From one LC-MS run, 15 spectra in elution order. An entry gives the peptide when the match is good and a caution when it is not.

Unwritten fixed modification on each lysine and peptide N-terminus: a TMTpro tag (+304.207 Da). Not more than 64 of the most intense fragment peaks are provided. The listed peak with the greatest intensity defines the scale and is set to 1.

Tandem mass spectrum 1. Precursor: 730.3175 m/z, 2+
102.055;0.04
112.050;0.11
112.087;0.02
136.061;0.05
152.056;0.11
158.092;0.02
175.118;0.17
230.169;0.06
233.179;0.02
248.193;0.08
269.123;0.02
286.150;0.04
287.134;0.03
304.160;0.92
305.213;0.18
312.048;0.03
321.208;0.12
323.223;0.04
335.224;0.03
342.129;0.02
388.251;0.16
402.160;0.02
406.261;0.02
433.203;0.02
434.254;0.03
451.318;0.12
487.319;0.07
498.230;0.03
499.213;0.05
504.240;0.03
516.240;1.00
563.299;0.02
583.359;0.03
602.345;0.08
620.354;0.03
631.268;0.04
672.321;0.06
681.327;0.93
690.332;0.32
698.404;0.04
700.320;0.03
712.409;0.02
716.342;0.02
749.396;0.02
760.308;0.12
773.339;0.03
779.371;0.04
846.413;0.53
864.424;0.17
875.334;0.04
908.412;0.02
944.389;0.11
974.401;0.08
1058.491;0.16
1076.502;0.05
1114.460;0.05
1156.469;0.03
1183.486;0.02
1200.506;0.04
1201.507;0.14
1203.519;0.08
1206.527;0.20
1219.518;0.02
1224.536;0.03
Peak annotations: 102.055 Imm-E, 112.087 Imm-R-17, 158.092 y1-17, 175.118 y1, 286.150 y2-18, 287.134 y2-17, 304.160 y2, 305.213 intact tag, 342.129 int(EDP), 402.160 y3-17, 487.319 b2-98, 498.230 y4-18, 499.213 y4-17, 516.240 y4, 602.345 b3-98, 631.268 y5, 672.321 a3, 681.327 p-98^2, 700.320 b3, 760.308 y6, 846.413 b5-98, 875.334 y7, 944.389 b5, 974.401 y8, 1058.491 b7-98, 1156.469 b7
ID: T(ph)VDEDPDER
Est. probability: 99%
Alternative assignments: none
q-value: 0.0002

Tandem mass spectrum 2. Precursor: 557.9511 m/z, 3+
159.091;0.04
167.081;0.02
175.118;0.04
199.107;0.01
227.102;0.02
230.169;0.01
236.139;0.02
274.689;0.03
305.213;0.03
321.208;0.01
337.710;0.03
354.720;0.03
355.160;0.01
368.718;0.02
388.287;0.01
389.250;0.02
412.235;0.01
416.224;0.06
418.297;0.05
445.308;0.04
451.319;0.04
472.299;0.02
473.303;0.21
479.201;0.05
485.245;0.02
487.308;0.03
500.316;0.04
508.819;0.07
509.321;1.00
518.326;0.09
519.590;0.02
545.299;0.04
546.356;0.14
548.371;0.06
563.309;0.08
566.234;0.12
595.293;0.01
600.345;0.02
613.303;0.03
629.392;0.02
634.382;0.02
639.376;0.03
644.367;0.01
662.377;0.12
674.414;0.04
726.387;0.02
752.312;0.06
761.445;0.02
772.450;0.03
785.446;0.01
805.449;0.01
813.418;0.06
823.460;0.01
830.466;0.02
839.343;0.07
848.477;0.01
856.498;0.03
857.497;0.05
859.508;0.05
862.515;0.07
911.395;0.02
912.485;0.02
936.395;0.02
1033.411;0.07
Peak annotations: 175.118 y1, 305.213 intact tag, 416.224 y4, 485.245 y5-98, 545.299 b3-18, 563.309 b3, 613.303 y6-98, 634.382 a4, 644.367 b4-18, 662.377 b4, 726.387 y7-98, 761.445 b5, 813.418 y8-98, 830.466 b6-18, 848.477 b6, 911.395 y8, 912.485 y9-98
ID: NGSVVSLQS(ph)PGSR
Est. probability: 95%
Alternative assignments: none
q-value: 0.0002

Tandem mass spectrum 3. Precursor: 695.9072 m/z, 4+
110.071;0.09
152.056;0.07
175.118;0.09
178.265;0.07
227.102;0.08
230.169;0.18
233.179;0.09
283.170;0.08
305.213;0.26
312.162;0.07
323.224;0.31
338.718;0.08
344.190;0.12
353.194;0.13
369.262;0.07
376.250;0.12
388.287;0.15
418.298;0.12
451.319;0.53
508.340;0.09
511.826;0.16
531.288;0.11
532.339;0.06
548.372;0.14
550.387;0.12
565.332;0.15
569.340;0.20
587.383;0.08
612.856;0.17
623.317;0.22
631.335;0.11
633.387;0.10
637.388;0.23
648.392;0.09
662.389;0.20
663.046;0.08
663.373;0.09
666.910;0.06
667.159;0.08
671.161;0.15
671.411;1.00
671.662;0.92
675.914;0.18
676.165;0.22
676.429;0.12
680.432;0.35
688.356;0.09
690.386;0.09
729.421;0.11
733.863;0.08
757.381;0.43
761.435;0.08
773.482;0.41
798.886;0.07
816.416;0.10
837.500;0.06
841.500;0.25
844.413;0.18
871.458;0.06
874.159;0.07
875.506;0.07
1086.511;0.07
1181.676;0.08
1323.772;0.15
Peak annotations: 305.213 intact tag, 338.718 y4-98^2, 369.262 b1^2, 451.319 y1, 511.826 b4^2, 550.387 y2, 569.340 b5^2, 587.383 int(PGK), 612.856 b6^2, 637.388 b10^3, 662.389 b7^2, 671.411 p-98^4, 671.662 p-98^4 iso1, 676.429 y4-98, 680.432 y8-98^2, 729.421 y8^2, 757.381 y4-17, 773.482 y5-98, 871.458 y5, 1323.772 b7
ID: KVADDSVPGKPGS(ph)VK
Est. probability: 98%
Alternative assignments: none
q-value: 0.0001

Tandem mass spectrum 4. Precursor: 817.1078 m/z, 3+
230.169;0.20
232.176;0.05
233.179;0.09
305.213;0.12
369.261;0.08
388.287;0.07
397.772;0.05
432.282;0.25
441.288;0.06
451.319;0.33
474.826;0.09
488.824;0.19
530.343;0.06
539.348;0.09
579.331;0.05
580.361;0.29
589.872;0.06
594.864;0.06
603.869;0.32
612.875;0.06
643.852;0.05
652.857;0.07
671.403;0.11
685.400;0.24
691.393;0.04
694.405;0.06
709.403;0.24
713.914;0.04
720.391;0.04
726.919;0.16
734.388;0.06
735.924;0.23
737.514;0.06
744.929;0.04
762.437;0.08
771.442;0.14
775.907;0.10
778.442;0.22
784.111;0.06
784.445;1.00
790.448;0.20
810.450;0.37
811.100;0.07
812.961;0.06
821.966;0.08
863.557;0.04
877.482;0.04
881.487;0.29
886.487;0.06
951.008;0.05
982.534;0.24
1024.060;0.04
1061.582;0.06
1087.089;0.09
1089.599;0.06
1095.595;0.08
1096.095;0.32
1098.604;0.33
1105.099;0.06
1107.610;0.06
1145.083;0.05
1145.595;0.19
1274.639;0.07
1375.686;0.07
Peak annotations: 305.213 intact tag, 369.261 b1^2, 397.772 b2^2, 432.282 b3-98^2, 451.319 y1, 488.824 b4-98^2, 539.348 b5-98^2, 579.331 b5-18^2, 580.361 y2, 603.869 b6-98^2, 643.852 b6-18^2, 652.857 b6^2, 685.400 b7-98^2, 691.393 y3-18, 709.403 y3, 734.388 b7^2, 735.924 b8-98^2, 737.514 b1, 771.442 b9-98^2, 775.907 b8-18^2, 784.445 p-98^3, 810.450 y4, 811.100 p-18^3, 821.966 b10-98^2, 863.557 b3-98, 881.487 y5, 886.487 b11-98^2, 951.008 b12-98^2, 982.534 y6, 1145.595 y7, 1274.639 y8, 1375.686 y9
ID: KGS(ph)ITEYTATEEK
Est. probability: 98%
Alternative assignments: none
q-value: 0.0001

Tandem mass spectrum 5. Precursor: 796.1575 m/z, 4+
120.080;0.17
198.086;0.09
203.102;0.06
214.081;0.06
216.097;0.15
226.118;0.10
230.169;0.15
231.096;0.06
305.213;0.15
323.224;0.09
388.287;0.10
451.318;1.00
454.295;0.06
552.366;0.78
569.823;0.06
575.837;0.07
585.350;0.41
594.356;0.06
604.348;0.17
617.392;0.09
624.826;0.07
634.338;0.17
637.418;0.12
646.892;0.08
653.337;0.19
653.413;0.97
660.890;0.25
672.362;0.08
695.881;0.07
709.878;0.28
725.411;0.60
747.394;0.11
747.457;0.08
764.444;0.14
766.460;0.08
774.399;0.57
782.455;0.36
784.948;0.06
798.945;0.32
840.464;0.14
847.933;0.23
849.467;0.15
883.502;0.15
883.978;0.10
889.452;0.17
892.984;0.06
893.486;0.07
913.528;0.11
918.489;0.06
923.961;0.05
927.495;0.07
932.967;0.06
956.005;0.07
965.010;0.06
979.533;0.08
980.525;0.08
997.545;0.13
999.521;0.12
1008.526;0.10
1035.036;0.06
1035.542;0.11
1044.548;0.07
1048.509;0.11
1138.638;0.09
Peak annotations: 120.080 Imm-F, 198.086 int(NT-18), 203.102 int(TT), 216.097 int(NT), 231.096 int(TE), 305.213 intact tag, 451.318 y1, 454.295 b3-98^2, 552.366 y2, 575.837 b5-98^2, 604.348 b6-98^2, 624.826 b5^2, 653.337 b6^2, 653.413 y3, 660.890 b7-98^2, 709.878 b7^2, 725.411 b8-98^2, 764.444 y4-18, 774.399 b8^2, 782.455 y4, 798.945 b9-98^2, 847.933 b9^2, 849.467 b10-98^2, 883.502 y5, 889.452 b10-18^2, 892.984 b11-98^2, 893.486 b11-98^2 iso1, 932.967 b11-18^2, 965.010 b13-98^2, 979.533 y6-18, 980.525 y6-17, 997.545 y6, 1008.526 b14-98^2, 1048.509 b14-18^2
ID: T(ph)KSENGLEFTSSGSANTETTK
Est. probability: 60%
Alternative assignments: TKS(ph)ENGLEFTSSGSANTETTK, 40%

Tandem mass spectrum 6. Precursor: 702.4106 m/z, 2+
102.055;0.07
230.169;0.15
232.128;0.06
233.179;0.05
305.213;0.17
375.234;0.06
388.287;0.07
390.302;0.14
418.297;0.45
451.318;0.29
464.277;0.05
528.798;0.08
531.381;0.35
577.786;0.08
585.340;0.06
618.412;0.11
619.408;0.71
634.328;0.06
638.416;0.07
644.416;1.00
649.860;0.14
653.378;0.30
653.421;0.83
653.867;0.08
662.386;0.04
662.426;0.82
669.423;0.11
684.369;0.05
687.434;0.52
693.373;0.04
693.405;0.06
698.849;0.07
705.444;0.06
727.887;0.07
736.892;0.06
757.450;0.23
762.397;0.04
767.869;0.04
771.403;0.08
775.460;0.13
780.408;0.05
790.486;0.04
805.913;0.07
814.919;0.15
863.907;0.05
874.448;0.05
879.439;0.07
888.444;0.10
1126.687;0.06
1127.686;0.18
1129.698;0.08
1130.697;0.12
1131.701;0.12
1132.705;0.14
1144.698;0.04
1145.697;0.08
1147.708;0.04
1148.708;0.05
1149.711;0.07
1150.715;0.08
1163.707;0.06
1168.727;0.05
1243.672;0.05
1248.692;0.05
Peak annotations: 305.213 intact tag, 390.302 a1, 418.297 b1, 451.318 y1, 531.381 b2, 618.412 b3, 619.408 y3, 653.421 p-98^2, 687.434 b4-98, 693.405 p-18^2, 775.460 y5-98
ID: LLSS(ph)PAK
Est. probability: 95%
Alternative assignments: none
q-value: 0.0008

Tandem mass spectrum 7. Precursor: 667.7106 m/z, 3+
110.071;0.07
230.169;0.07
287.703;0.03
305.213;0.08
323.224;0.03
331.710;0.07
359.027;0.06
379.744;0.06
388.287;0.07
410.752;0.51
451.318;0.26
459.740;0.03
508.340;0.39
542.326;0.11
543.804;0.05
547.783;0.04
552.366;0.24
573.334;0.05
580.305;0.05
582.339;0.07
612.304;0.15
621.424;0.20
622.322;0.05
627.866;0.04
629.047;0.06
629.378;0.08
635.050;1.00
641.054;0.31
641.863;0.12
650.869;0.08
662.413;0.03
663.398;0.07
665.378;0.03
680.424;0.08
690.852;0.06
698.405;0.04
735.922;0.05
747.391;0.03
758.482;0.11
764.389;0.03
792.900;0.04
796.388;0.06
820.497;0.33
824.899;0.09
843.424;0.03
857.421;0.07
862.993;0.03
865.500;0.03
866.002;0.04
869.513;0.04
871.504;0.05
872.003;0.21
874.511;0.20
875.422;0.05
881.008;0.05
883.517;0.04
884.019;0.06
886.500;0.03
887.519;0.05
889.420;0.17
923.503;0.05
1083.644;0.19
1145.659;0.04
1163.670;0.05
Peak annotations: 110.071 Imm-H, 287.703 b2^2, 305.213 intact tag, 379.744 y4^2, 410.752 b4-98^2, 451.318 y1, 459.740 b4^2, 508.340 y2, 542.326 y7^2, 573.334 b7-98^2, 621.424 y3, 622.322 b7^2, 635.050 p-98^3, 641.863 b8-98^2, 665.378 y9-98^2, 690.852 b8^2, 698.405 b9-98^2, 747.391 b9^2, 758.482 y4, 820.497 b4-98, 869.513 y5-18, 887.519 y5, 1083.644 y7, 1145.659 b7-98
ID: LRYT(ph)PVEHLGK
Est. probability: 99%
Alternative assignments: none
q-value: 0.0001

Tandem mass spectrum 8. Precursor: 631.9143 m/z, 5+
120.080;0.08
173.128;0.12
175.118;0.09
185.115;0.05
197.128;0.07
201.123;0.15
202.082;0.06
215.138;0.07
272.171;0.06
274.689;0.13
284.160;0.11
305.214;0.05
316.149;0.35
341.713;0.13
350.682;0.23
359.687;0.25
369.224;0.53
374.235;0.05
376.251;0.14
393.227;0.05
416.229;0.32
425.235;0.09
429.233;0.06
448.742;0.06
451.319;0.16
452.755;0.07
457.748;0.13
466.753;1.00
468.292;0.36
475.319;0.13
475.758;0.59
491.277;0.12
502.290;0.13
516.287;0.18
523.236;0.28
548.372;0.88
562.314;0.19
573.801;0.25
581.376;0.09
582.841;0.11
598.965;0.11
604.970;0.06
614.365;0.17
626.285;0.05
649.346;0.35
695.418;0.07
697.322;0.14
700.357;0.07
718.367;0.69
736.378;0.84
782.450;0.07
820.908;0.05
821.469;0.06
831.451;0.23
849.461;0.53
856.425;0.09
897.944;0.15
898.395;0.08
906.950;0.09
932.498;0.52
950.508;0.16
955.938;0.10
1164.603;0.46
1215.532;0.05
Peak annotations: 175.118 y1, 185.115 y3^2, 272.171 y2, 305.214 intact tag, 369.224 y3, 376.251 b1, 468.292 y4, 475.319 b2, 581.376 y5, 695.418 y6, 782.450 y7, 955.938 b16-18^2
ID: AVS(ph)S(ph)PPTSPRPGSAATISSSASNIVPPR
Est. probability: 20%
Alternative assignments: AVSS(ph)PPTS(ph)PRPGSAATISSSASNIVPPR, 10%; AVSS(ph)PPTSPRPGSAATIS(ph)SSASNIVPPR, 10%; AVSS(ph)PPTSPRPGSAATISS(ph)SASNIVPPR, 10%; none of these, 50%

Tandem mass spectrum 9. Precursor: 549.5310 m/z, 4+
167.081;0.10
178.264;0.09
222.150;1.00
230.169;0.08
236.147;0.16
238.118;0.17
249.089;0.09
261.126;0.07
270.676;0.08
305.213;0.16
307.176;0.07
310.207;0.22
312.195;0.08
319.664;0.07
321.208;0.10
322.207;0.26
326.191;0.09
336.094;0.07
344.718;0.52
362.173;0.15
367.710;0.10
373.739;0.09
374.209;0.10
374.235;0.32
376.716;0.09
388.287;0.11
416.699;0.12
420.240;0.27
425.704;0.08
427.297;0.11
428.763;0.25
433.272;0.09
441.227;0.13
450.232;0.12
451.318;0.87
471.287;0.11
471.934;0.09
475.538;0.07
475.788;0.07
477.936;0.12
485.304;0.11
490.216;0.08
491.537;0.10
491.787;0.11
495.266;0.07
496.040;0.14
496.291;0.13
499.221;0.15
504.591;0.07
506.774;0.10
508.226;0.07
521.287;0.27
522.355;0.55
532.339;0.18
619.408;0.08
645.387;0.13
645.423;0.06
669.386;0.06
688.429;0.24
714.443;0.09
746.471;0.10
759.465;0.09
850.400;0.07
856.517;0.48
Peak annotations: 305.213 intact tag, 310.207 y3^2, 336.094 int(PAS(ph)), 344.718 y4-98^2, 362.173 int(TM(ox)L), 374.209 int(M(ox)LL), 428.763 y6-98^2, 451.318 y1, 471.287 b2-98, 485.304 y7-98^2, 522.355 y2, 619.408 y3, 669.386 b4-98, 688.429 y4-98, 759.465 y5-98, 850.400 b5-18, 856.517 y6-98
ID: S(ph)PPTTM(ox)LLPAS(ph)PAK
Est. probability: 98%
Alternative assignments: none
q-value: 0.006

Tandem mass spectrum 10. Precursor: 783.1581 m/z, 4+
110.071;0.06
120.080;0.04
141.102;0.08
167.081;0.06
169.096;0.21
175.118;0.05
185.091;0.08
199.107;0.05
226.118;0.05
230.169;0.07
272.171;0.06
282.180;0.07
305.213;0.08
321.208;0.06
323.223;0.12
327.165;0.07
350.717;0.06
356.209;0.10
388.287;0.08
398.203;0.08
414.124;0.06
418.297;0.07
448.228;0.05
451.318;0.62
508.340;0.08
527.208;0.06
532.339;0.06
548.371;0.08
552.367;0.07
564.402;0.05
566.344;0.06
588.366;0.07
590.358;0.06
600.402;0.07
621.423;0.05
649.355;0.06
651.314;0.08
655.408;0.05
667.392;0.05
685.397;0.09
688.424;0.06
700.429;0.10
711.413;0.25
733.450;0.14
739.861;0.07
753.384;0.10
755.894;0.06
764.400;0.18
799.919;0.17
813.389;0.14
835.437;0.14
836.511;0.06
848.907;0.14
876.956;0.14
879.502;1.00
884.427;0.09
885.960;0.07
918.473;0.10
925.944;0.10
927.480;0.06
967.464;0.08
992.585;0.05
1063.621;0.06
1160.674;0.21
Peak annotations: 141.102 int(PA-28), 169.096 int(PA), 175.118 y1, 199.107 int(PT), 226.118 int(QP), 272.171 y2, 282.180 int(PAL), 305.213 intact tag, 356.209 y6^2, 590.358 b2, 649.355 b9-98^2, 711.413 y6, 739.861 b10-18^2, 764.400 b11-98^2, 799.919 b12-98^2, 813.389 b11^2, 835.437 b13-98^2, 848.907 b12^2, 879.502 y8, 884.427 b13^2, 885.960 b14-98^2, 925.944 b14-18^2, 992.585 y9, 1063.621 y10, 1160.674 y11
ID: ERPPTELS(ph)TTEAATTPALPAPTLQPR
Est. probability: 40%
Alternative assignments: ERPPT(ph)ELSTTEAATTPALPAPTLQPR, 30%; ERPPTELST(ph)TEAATTPALPAPTLQPR, 15%

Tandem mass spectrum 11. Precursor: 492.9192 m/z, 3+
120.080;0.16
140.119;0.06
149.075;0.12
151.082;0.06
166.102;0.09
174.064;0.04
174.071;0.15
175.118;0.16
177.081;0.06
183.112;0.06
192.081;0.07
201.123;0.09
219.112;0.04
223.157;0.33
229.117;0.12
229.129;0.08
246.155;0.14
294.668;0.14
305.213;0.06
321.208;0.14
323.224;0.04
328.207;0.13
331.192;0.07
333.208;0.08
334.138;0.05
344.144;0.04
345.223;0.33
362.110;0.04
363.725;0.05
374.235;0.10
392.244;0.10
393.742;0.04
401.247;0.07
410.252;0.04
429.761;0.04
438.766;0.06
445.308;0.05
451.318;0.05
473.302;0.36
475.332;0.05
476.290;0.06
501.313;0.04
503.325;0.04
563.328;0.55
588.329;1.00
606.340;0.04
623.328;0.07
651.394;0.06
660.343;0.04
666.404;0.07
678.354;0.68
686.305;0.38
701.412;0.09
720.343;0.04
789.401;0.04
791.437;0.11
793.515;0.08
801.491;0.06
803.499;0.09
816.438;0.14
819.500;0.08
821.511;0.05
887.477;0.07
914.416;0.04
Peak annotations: 120.080 Imm-F, 175.118 y1, 201.123 int(DL-28), 219.112 int(AF), 229.117 int(DL), 229.129 y2-17, 246.155 y2, 305.213 intact tag, 334.138 int(DAF), 344.144 int(DLD), 345.223 y3, 473.302 b2-98, 563.328 y5, 588.329 b3-98, 660.343 y6-18, 678.354 y6, 686.305 b3, 701.412 b4-98, 791.437 y7, 816.438 b5-98, 887.477 b6-98, 914.416 b5
ID: S(ph)VDLDAFVAR
Est. probability: 95%
Alternative assignments: none
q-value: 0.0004

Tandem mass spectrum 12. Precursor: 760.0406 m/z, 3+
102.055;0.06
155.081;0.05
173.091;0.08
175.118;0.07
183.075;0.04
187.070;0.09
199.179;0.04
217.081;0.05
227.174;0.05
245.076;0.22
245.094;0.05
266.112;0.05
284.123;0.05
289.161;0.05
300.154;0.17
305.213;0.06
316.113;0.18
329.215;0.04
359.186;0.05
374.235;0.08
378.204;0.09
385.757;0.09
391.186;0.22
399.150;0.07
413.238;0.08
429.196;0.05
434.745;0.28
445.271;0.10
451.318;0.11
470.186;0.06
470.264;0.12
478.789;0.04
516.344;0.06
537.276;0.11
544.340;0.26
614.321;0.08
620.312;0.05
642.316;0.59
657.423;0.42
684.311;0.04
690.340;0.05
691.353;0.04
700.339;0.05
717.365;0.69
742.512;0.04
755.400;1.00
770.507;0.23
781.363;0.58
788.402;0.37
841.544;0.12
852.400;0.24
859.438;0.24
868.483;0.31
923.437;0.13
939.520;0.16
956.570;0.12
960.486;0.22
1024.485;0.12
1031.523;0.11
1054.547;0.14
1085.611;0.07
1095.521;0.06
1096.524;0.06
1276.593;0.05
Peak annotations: 102.055 Imm-E, 155.081 int(AT-18), 173.091 int(AT), 175.118 y1, 187.070 int(AD), 199.179 int(LL-28), 217.081 int(DE-28), 227.174 int(LL), 245.076 int(DE), 245.094 int(PM(ox)), 289.161 y2, 300.154 int(LAD), 305.213 intact tag, 316.113 int(ADE), 359.186 y6-64^2, 391.186 y6^2, 413.238 int(LLAD), 429.196 int(LADE), 445.271 b2-98, 537.276 y4, 544.340 b3-98, 614.321 a3, 620.312 y5-64, 642.316 b3, 657.423 b4-98, 684.311 y5, 717.365 y6-64, 755.400 b4, 770.507 b5-98, 781.363 y6, 788.402 y7-64, 841.544 b6-98, 852.400 y7, 859.438 y8-64, 868.483 b5, 923.437 y8, 939.520 b6, 956.570 b7-98, 960.486 y9-64, 1024.485 y9, 1031.523 y10-64, 1054.547 b7, 1085.611 b8-98, 1095.521 y10, 1096.524 y10 iso1
ID: S(ph)AVLLADEATAAPM(ox)FTNR
Est. probability: 98%
Alternative assignments: none
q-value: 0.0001

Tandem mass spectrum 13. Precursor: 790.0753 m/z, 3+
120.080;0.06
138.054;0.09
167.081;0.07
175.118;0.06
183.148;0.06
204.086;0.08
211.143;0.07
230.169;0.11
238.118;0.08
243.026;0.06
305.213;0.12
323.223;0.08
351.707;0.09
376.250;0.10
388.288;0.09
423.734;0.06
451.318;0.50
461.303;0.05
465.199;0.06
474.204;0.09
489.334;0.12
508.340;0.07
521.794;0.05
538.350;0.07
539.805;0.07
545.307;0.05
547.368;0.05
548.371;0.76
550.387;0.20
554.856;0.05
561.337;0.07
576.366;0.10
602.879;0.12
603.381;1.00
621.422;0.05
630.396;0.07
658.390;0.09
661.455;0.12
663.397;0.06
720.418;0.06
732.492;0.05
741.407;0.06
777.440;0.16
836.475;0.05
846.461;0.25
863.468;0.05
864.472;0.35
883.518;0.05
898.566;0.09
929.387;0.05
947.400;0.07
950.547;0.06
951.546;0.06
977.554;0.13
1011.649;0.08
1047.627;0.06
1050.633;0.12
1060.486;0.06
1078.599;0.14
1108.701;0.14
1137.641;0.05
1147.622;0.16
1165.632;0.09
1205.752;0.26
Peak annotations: 305.213 intact tag, 451.318 y1, 550.387 y2, 929.387 b6-18, 947.400 b6, 950.547 y6, 951.546 y6 iso1, 1060.486 b7
ID: SSS(ph)ETALSSLAGDDIVK
Est. probability: 35%
Alternative assignments: SS(ph)SETALSSLAGDDIVK, 30%; S(ph)SSETALSSLAGDDIVK, 5%; SSSET(ph)ALSSLAGDDIVK, 5%; none of these, 25%

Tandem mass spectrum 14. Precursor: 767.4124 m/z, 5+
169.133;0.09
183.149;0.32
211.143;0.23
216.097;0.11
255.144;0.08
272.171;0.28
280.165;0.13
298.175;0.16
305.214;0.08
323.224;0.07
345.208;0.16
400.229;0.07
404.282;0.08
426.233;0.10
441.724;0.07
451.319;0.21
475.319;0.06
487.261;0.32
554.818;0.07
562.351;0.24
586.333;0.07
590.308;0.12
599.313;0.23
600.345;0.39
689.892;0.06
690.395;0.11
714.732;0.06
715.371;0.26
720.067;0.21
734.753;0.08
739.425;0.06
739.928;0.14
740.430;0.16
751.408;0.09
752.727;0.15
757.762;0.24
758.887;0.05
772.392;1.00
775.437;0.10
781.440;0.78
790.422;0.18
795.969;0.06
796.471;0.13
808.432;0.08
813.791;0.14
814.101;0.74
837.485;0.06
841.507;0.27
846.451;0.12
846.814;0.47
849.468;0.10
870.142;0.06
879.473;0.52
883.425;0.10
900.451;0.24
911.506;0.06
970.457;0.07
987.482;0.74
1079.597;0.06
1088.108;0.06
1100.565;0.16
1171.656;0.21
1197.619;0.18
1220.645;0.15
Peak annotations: 183.149 int(PL-28), 211.143 int(PL), 216.097 int(SQ), 255.144 y2-17, 272.171 y2, 280.165 int(SPL-18), 298.175 int(SPL), 305.214 intact tag, 400.229 y3, 404.282 b1, 426.233 int(PLSQ), 441.724 y8-18^2, 475.319 b2, 487.261 y4, 562.351 b3, 590.308 y11-18^2, 599.313 y11^2, 600.345 y5, 715.371 y6, 739.425 b12-98^2, 752.727 b19^3, 772.392 y7, 790.422 b20^3, 814.101 b21^3, 841.507 b6-98, 846.451 b22^3, 879.473 b23^3, 883.425 y8-17, 900.451 y8, 911.506 b15-98^2, 970.457 y9-17, 987.482 y9, 1079.597 b19-98^2, 1100.565 y10, 1171.656 b21-98^2, 1197.619 y11, 1220.645 b21^2
ID: VASPLS(ph)PTSLTHTSRPPAALAPVPLSQGDLSQPR
Est. probability: 90%
Alternative assignments: none

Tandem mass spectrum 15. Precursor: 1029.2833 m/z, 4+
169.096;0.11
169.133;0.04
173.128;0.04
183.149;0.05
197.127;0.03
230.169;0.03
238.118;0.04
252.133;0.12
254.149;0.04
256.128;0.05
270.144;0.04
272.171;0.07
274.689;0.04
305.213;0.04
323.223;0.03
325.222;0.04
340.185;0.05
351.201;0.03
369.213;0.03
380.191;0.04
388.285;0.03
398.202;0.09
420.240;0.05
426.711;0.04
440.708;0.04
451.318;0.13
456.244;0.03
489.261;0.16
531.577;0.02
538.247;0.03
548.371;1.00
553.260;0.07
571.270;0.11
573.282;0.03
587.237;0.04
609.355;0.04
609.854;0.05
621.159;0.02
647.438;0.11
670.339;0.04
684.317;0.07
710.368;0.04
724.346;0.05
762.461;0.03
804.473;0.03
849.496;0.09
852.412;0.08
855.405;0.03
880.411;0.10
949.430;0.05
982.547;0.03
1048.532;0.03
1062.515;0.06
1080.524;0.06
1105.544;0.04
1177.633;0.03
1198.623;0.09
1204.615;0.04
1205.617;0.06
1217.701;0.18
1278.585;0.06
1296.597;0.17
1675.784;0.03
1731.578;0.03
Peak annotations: 169.096 int(PA), 169.133 int(PV-28), 197.127 int(PV), 238.118 int(PAS-18), 252.133 int(PAT-18), 254.149 int(PVG), 256.128 int(PAS), 270.144 int(PAT), 274.689 y2^2, 305.213 intact tag, 340.185 int(PLE), 369.213 int(PASL), 398.202 int(PATQ), 420.240 b1, 451.318 y1, 456.244 int(PASLS), 489.261 b2-98, 548.371 y2, 571.270 int(PASLSD), 587.237 b2, 609.355 y9^2, 609.854 y9^2 iso1, 647.438 y3, 684.317 int(PLETDQ), 762.461 y4, 849.496 y5, 852.412 a5, 880.411 b5, 949.430 b6-18, 982.547 b7-98, 1062.515 b7-18, 1080.524 b7, 1198.623 b9-98, 1217.701 y9, 1278.585 b9-18, 1296.597 b9, 1675.784 b13-18
ID: DS(ph)PPVSLSEPATQPAPLETDQPVGVPASLSDVPK
Est. probability: 90%
Alternative assignments: none
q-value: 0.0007

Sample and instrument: The proteins were cleaved with trypsin. Fragmentation method: HCD.